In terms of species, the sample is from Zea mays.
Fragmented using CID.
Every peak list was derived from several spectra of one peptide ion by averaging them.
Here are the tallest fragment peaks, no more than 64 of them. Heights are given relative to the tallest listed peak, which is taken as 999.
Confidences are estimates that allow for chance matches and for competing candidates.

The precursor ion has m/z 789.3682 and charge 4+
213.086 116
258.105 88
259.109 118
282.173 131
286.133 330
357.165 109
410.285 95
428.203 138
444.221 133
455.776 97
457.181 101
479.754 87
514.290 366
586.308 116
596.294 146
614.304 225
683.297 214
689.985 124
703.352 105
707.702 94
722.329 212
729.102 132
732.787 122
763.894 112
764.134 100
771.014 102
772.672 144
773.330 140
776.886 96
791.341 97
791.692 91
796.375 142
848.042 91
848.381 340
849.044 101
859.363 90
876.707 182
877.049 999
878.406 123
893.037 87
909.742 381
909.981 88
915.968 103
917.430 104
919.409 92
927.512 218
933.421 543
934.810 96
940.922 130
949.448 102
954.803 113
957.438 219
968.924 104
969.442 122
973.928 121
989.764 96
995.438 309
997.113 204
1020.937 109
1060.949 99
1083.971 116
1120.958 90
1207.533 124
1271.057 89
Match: GLDAAVSQVFEDSHHAFC[Carbamidomethyl]LHHIMEEFK (probable, 90%)
PTMs: carbamidomethylation on C18
Calculated mass: 3153.4437 Da
Explained intensity: 31%
Identified fragments:
213.086 116 none
258.105 88 internal DAA
259.109 118 none
282.173 131 none
286.133 330 b3
357.165 109 b4
410.285 95 none
428.203 138 b5
444.221 133 none
455.776 97 none
457.181 101 none
479.754 87 none
514.290 366 none
586.308 116 a7
596.294 146 b7-H2O
614.304 225 b7
683.297 214 y5
689.985 124 none
703.352 105 none
707.702 94 none
722.329 212 none
729.102 132 none
732.787 122 none
763.894 112 none
764.134 100 none
771.014 102 none
772.672 144 none
773.330 140 none
776.886 96 none
791.341 97 none
791.692 91 none
796.375 142 y6
848.042 91 none
848.381 340 none
849.044 101 none
859.363 90 none
876.707 182 y21 3+
877.049 999 none
878.406 123 none
893.037 87 none
909.742 381 y22 3+
909.981 88 none
915.968 103 none
917.430 104 none
919.409 92 none
927.512 218 none
933.421 543 y7
934.810 96 none
940.922 130 none
949.448 102 none
954.803 113 none
957.438 219 none
968.924 104 none
969.442 122 none
973.928 121 none
989.764 96 none
995.438 309 y25 3+
997.113 204 none
1020.937 109 none
1060.949 99 none
1083.971 116 y17 2+
1120.958 90 none
1207.533 124 none
1271.057 89 y20 2+